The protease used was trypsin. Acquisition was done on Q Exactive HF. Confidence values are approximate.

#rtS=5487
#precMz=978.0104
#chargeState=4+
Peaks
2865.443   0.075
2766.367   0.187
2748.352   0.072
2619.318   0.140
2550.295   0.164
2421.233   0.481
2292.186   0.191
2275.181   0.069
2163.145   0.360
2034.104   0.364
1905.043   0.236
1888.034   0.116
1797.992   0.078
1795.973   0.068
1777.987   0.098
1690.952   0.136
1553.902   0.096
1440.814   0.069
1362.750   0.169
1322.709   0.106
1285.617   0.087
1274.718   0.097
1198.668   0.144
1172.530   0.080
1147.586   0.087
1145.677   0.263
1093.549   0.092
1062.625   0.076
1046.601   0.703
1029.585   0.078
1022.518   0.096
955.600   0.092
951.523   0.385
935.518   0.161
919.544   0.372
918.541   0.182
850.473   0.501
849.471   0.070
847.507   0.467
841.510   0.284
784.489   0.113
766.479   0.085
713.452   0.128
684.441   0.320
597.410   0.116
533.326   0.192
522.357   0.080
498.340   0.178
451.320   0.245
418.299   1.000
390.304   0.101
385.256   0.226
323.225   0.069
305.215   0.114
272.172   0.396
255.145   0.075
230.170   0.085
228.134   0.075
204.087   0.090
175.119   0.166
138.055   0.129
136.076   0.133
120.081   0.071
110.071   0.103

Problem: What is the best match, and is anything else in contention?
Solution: (+304.21)-LPPTAGLEDLQIHSQQEEEQSEVQAYSVLLPR, probability 0.99

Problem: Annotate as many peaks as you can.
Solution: 110.071 imm(H) | 136.076 imm(Y) | 175.119 y1 | 228.134 internal VQ | 255.145 y2-NH3 | 272.172 y2 | 305.215 tag ion | 385.256 y3 | 390.304 a1 | 418.299 b1 | 498.340 y4 | 597.410 y5 | 684.441 y6 | 713.452 b4 | 766.479 b5-H2O | 784.489 b5 | 841.510 b6 | 847.507 y7 | 918.541 y8 | 1046.601 y9 | 1145.677 y10 | 1198.668 b9 | 1274.718 y11 | 1905.043 b15

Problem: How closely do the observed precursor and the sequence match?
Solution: The mass error is -0.1 ppm, as the calculated m/z is 978.0105.

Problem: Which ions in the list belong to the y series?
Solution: y1, y2, y3, y4, y5, y6, y7, y8, y9, y10 and y11.